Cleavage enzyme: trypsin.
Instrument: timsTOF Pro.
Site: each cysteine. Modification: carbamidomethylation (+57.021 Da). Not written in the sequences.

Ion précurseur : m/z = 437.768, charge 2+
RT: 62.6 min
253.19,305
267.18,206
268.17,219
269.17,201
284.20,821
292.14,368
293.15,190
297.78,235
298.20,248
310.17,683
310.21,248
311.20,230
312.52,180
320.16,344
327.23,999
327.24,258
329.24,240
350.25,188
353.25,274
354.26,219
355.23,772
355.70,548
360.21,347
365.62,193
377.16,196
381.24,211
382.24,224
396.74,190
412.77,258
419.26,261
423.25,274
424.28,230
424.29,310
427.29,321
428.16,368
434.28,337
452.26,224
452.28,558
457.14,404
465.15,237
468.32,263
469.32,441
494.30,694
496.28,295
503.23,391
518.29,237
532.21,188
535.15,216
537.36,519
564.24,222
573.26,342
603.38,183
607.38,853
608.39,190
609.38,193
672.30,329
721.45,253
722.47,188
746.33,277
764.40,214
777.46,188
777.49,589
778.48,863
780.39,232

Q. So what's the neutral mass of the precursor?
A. With 1.00728 as the proton mass, (m/z − 1.00728) × 2 = 873.521 Da.

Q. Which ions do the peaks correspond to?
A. 268.17 -> b3, 284.20 -> internal GIL, 293.15 -> y2-NH3, 310.17 -> y2, 353.25 -> a4, 355.23 -> internal GILA, 381.24 -> b4, 423.25 -> y3, 424.29 -> a5, 434.28 -> b5-H2O, 452.28 -> b5, 494.30 -> y4, 607.38 -> y5, 777.49 -> y7

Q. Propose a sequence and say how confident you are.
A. PGILALYK (confidence 0.95)